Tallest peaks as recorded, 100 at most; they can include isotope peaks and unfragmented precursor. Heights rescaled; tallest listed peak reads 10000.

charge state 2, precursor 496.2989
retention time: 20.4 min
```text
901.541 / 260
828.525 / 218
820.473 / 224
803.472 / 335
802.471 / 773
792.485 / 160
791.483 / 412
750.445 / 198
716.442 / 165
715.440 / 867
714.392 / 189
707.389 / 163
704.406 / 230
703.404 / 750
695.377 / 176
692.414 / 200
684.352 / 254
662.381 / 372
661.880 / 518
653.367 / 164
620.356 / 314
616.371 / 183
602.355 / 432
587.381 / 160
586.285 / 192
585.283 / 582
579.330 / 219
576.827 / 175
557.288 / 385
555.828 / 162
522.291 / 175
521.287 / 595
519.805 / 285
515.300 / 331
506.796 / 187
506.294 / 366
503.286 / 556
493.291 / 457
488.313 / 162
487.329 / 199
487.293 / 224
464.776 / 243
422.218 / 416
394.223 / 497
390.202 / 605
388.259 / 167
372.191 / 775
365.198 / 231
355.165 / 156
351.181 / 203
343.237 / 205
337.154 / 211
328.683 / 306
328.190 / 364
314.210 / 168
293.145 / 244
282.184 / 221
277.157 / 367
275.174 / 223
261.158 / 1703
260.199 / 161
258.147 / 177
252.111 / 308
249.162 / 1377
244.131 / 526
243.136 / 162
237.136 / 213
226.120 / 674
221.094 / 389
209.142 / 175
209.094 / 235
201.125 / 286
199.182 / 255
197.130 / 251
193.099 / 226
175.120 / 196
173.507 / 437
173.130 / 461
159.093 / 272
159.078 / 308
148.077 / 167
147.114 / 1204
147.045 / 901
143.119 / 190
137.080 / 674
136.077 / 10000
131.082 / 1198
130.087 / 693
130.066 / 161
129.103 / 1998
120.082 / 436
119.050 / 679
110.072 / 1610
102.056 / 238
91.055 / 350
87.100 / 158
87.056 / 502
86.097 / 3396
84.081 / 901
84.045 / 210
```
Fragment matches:
y1 +K	147.114
y2 +Q	275.174
y3 +L	388.259
y4 +V	487.329
y5 +D	602.355
y6 +I	715.440
y7 +L	828.525
b2 +YL	277.157
y1-H2O	129.103
y1-NH3	130.087
y2-NH3	258.147
a2	249.162
parent-H2O(2+)	487.293
internal IDV	328.190
Imm-Q-NH3	84.045
Imm-K-NH3	84.081
Imm-L/I	86.097
Imm-Y	136.077
Imm-L/I+i	87.100
Imm-Y+i	137.080
y6+i	716.442
Top candidate: YLIDVLQK, probability 0.99
Elemental formula: C47H78N10O13
Monoisotopic mass: 990.5750 Da
Mass error: +8.3 ppm
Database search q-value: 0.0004
Protein: Methylthioribose-1-phosphate isomerase (MRI1, Q06489)
Position in protein: 161-168
Protein's organism: Saccharomyces cerevisiae
Precursor neutral mass: 990.583 Da
Order taken from the database: none

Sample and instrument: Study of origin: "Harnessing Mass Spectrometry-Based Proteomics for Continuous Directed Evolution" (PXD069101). The sample material stems from Saccharomyces cerevisiae. Recorded for this sample: method: nano C18 LC, Orbitrap Fusion DDA, label-free. Digestion protease: trypsin. The spectra were recorded with HCD fragmentation.